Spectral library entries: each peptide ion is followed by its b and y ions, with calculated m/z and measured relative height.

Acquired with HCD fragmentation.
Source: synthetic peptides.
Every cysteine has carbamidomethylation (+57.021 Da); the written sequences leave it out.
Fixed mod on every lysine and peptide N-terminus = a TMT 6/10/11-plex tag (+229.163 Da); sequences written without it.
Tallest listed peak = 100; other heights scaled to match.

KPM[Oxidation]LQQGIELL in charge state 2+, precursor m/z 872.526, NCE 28
132.102 2 y1
245.186 3 y2
374.229 2 y3
536.833 6 b5(2+)
587.428 25 b1
600.862 15 b6(2+)
629.373 20 b7(2+)
685.915 46 b8(2+)
750.436 100 b9(2+)
800.451 1 y7
806.978 79 b10(2+)
831.516 5 b3
944.600 2 b4
1072.659 4 b5
1157.623 5 y10
1200.718 2 b6
1257.739 1 b7
1370.823 2 b8

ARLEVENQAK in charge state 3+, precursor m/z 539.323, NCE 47
224.160 3 y2(2+)
229.158 29 b2(2+)
285.700 3 b3(2+)
301.207 11 b1
350.221 55 b4(2+)
376.276 100 y1
399.755 6 b5(2+)
447.313 63 y2
457.308 13 b2
464.277 30 b6(2+)
521.298 25 b7(2+)
570.393 5 b3
575.371 18 y3
585.327 12 b8(2+)
689.414 13 y4
699.435 20 b4
798.503 6 b5
818.457 6 y5
917.525 4 y6
927.546 12 b6
1041.589 11 b7

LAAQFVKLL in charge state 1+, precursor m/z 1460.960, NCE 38
343.254 32 b1
414.291 43 b2
485.328 40 b3
602.444 41 y3
613.387 100 b4
701.512 19 y4
760.456 86 b5
848.581 16 y5
859.524 43 b6
976.639 10 y6
1216.782 56 b7

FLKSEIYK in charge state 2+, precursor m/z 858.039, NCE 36
376.276 100 y1
377.239 67 b1
467.810 2 b4(2+)
490.323 45 b2
532.331 29 b5(2+)
539.339 75 y2
588.873 19 b6(2+)
613.381 21 y6(2+)
652.423 56 y3
669.924 50 y7(2+)
670.405 34 b7(2+)
781.466 35 y4
847.581 69 b3
868.498 81 y5
934.613 26 b4
1063.655 95 b5
1176.739 69 b6
1225.756 43 y6
1338.840 39 y7
1339.803 56 b7